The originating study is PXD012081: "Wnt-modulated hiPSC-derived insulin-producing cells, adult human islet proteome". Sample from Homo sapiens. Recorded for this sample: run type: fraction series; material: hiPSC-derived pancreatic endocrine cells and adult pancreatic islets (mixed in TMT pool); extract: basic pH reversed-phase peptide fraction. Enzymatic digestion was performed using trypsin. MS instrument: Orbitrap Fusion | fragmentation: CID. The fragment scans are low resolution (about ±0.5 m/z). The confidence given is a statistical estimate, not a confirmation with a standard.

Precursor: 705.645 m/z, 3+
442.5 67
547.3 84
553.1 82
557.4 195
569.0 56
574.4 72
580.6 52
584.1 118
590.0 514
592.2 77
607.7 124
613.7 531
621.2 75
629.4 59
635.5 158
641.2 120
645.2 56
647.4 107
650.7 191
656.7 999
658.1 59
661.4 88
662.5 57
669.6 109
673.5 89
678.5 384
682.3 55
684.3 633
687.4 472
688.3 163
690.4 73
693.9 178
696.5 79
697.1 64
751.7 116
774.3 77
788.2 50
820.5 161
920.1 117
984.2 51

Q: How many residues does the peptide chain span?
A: The peptide is 16 residues long.

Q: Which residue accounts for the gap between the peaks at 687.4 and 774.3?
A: Delta = 86.9; match: serine (S) (residue mass 87.0).

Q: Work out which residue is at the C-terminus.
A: E, that is, glutamate.

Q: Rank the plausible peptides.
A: [+229.1629]-SQLESHSDQNM[+15.9949]HQAEE
Match confidence: 0.98

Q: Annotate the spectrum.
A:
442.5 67 unassigned
547.3 84 unassigned
553.1 82 unassigned
557.4 195 b(8)++
569.0 56 unassigned
574.4 72 unassigned
580.6 52 unassigned
584.1 118 unassigned
590.0 514 b(13)+++
592.2 77 unassigned
607.7 124 unassigned
613.7 531 b(14)+++
621.2 75 b(9)++
629.4 59 unassigned
635.5 158 unassigned
641.2 120 unassigned
645.2 56 unassigned
647.4 107 unassigned
650.7 191 unassigned
656.7 999 b(15)+++
658.1 59 unassigned
661.4 88 unassigned
662.5 57 unassigned
669.6 109 unassigned
673.5 89 unassigned
678.5 384 b(10)++
682.3 55 unassigned
684.3 633 unassigned
687.4 472 b(4)
688.3 163 b(4) M+1
690.4 73 unassigned
693.9 178 unassigned
696.5 79 unassigned
697.1 64 unassigned
751.7 116 b(11)++
774.3 77 b(5)
788.2 50 unassigned
820.5 161 b(12)++
920.1 117 b(14)++
984.2 51 unassigned

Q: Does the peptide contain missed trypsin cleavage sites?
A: No.